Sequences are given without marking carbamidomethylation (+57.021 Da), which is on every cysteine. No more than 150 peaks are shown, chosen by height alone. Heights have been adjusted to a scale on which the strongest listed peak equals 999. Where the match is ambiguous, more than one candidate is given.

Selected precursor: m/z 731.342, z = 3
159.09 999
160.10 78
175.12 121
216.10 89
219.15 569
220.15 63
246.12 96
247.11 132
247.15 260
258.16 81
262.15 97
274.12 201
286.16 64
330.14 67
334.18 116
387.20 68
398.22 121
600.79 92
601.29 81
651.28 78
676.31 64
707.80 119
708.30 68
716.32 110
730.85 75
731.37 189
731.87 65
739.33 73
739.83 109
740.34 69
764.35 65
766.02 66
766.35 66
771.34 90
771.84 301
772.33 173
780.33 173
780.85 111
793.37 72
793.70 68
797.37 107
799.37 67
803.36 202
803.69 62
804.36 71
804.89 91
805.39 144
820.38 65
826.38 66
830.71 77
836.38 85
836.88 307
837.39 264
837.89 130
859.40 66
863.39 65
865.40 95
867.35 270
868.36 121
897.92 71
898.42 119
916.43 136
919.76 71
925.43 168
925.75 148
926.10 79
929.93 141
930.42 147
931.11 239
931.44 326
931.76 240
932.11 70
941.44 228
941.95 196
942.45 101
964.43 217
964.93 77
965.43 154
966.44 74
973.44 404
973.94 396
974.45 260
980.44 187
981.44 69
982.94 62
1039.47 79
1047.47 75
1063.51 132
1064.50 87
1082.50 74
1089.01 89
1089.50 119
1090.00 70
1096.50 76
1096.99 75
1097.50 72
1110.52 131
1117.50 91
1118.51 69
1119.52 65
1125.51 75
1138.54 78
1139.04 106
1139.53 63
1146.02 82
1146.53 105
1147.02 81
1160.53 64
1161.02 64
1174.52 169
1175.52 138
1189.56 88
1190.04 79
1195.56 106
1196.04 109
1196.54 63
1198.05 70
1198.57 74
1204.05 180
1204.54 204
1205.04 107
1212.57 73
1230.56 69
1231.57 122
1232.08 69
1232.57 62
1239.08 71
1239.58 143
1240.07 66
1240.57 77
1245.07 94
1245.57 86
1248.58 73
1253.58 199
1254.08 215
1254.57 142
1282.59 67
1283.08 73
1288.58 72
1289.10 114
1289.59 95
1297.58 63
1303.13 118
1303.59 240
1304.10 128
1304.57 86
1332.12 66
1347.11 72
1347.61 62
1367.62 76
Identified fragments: 159.09 [immonium W]; 160.10 [immonium W M+1]; 175.12 [y1]; 219.15 [a2]; 220.15 [a2 M+1]; 247.15 [b2]; 334.18 [b3]; 387.20 [int. SWL]; 651.28 [y5]; 707.80 [y12-NH3 2+]; 708.30 [y12-NH3 2+ M+1]; 716.32 [y12 2+]; 771.34 [y13-H2O 2+]; 771.84 [y13-NH3 2+]; 772.33 [y13-NH3 2+ M+1]; 804.89 [y14-CH4SO 2+]; 805.39 [y14-CH4SO 2+ M+1]; 836.88 [y14 2+]; 837.39 [y14 2+ M+1]; 837.89 [y14 2+ M+2]; 867.35 [y7]; 868.36 [y7 M+1]; 929.93 [y15 2+]; 930.42 [y15 2+ M+1]; 941.44 [y16-CH4SO 2+]; 941.95 [y16-CH4SO 2+ M+1]; 942.45 [y16-CH4SO 2+ M+2]; 964.43 [y16-H2O 2+]; 964.93 [y16-H2O 2+ M+1]; 965.43 [y16-H2O 2+ M+2]; 973.44 [y16 2+]; 973.94 [y16 2+ M+1]; 974.45 [y16 2+ M+2]; 980.44 [y8]; 981.44 [y8 M+1]; 1110.52 [y10-CH4SO]; 1117.50 [y9]; 1118.51 [y9 M+1]; 1174.52 [y10]; 1175.52 [y10 M+1]; 1195.56 [b10-NH3]; 1367.62 [y12-CH4SO]
Suggested sequence: VFSWLQQEGHLSEEEM[Oxidation]AR, 99%
Mods: oxidation on M16 | Molecular formula: C95H142N26O32S | Explained intensity: 42% | Bonds covered: 10 of 17 | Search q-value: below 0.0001 | Protein match: Trifunctional purine biosynthetic protein adenosine-3 (GART, P22102) | Neutral mass: 2191.004 Da | Order not shown by the fragments: V1-F2, L5-Q6, Q7-E8, S12-E13, E14-A17

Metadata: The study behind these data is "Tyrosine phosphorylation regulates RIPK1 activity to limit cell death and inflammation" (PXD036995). The sample was obtained from Homo sapiens. The study asks how tyrosine phosphorylation of RIPK1 regulates TNF-induced cell death and inflammation. For the proteomics part, Flag-tagged human RIPK1 was overexpressed in HEK293T cells and immunoprecipitated to identify associated proteins, including candidate kinases, by LC-MS/MS of excised gel bands. The sample: strain: HEK293T; material: cells; genotype: overexpression of Flag-tagged human RIPK1; treatment: anti-Flag pull-down of Flag-RIPK1; extract: anti-Flag immunoprecipitate, in-gel tryptic digest. Digestion enzyme: trypsin. Spectra were recorded on Orbitrap Fusion using HCD fragmentation.